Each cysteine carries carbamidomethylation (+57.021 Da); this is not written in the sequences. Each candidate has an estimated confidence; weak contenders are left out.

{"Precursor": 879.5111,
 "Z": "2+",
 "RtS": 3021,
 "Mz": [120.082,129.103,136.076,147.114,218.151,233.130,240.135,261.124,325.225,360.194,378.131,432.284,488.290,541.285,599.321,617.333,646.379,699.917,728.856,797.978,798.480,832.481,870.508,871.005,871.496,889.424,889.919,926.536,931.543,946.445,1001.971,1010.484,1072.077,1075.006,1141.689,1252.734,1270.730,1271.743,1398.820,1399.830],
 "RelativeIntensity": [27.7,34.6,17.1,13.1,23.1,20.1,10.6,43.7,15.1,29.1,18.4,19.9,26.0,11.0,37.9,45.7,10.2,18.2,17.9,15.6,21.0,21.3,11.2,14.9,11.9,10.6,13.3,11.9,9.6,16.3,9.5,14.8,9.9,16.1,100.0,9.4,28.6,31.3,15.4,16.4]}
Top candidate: YPVKQ(deam)PLVSVVDTIAK
Est. probability: 0.99
Other candidates: nothing close
Elemental formula: C82H136N18O24
Bonds covered: 11 of 15
Organism: Homo sapiens
Fragment matches: 147.114 y1; 218.151 y2; 432.284 y4; 646.379 y6; 832.481 y8; 931.543 y9; 1141.689 y11; 1270.730 y12; 1398.820 y13; 699.917 y13++; 797.978 y15++; 261.124 b2; 360.194 b3; 488.290 b4; 617.333 b5; 926.536 b8; 129.103 y1-H2O; 599.321 b5-H2O; 233.130 a2; 870.508 precursor-H2O++; 871.005 precursor-NH3++; 325.225 int. PVK; 136.076 imm. Y; 798.480 y15++ M+1; 1271.743 y12 M+1; 1399.830 y13 M+1

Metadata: The origin of the sample is Homo sapiens. Digestion enzyme: trypsin. Fragmentation was done with HCD.